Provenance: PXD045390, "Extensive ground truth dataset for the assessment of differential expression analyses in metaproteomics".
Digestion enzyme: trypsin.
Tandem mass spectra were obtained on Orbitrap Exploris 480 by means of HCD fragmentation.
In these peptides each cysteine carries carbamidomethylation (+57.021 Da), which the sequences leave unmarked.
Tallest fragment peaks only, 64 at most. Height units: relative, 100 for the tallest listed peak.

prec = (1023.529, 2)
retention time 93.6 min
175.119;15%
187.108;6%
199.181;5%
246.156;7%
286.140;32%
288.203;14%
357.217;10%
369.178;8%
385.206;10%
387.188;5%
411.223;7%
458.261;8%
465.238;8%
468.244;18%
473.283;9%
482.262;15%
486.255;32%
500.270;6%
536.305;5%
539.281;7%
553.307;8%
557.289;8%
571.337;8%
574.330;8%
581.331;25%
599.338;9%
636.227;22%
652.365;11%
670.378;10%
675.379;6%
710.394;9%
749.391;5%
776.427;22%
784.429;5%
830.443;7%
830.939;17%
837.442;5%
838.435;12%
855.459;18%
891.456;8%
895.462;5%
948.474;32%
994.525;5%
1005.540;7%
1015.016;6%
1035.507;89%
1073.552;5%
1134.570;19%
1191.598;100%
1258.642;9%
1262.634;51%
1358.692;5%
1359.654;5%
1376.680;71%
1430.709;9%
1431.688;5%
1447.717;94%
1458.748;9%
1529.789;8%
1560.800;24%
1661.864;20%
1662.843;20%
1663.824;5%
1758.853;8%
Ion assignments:
  175.119 y1
  246.156 y2
  473.283 y5
  574.330 y6
  675.379 y7
  776.427 y8
  891.456 y9
  948.474 y10
  1035.507 y11
  1134.570 y12
  1191.598 y13
  1262.634 y14
  1376.680 y15
  1447.717 y16
  1560.800 y17
  286.140 b3
  385.206 b4
  486.255 b5
  599.338 b6
  670.378 b7
  855.459 b9
  1359.654 y15-NH3
  468.244 b5-H2O
  581.331 b6-H2O
  652.365 b7-H2O
  837.442 b9-H2O
  838.435 b9-NH3
  994.525 b11-NH3
  357.217 a4
  458.261 a5
  1015.016 parent-NH3^2
  187.108 int. VS
Possible sequences: {"GLDVTIANAGVSGDTTTGGLAR": 0.90, "GIDVTIANAGVSGDTTTGGLAR": 0.05}
Elemental formula: C84H144N26O33
Calculated monoisotopic mass: 2045.0389 Da
Intensity explained: 73%
Bond coverage: 17 of 21
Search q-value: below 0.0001
Measured neutral mass: 2045.043 Da
Stretches of unproven order: G1-D3, G18-L20